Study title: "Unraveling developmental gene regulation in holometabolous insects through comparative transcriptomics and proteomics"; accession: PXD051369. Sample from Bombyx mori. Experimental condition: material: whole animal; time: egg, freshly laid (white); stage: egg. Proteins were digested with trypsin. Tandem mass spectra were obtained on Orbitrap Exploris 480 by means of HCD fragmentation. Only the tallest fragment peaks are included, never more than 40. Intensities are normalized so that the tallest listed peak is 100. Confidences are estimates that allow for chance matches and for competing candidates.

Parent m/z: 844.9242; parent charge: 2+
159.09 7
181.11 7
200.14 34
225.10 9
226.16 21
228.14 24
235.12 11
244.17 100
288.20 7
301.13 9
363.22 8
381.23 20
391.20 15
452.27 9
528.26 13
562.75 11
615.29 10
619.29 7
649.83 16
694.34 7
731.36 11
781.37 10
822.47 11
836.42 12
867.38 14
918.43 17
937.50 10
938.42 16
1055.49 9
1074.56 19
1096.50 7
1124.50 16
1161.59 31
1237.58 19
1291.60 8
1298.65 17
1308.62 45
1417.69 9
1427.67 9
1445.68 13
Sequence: NLYHSHDAWLAHPK
Confidence: firm
PTMs: none
Molecular formula: C78H109N23O20
Error: +7.1 ppm
Cleavages seen: 11 of 13
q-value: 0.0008
Protein: Egg-specific protein (693022, Q17219)
Position in protein: 495-508
Organism: Bombyx mori
Termini: one end was not made by the enzyme
Residues the ladder does not order: N1-L2, P13-K14
Peak identities: immonium W 159.09 | a2 200.14 | HS internal 225.10 | y2-H2O 226.16 | b2 228.14 | HP internal 235.12 | y2 244.17 | YH internal 301.13 | y3-H2O 363.22 | y3 381.23 | b3 391.20 | y4 452.27 | b4 528.26 | b9++ 562.75 | b5 615.29 | b10++ 619.29 | y11++ 649.83 | y12++ 731.36 | y7 822.47 | parent-NH3++ 836.42 | b7 867.38 | y8 937.50 | b8 938.42 | y9 1074.56 | a9 1096.50 | b9 1124.50 | y10 1161.59 | b10 1237.58 | b11-NH3 1291.60 | y11 1298.65 | b11 1308.62 | a12 1417.69 | b12-H2O 1427.67 | b12 1445.68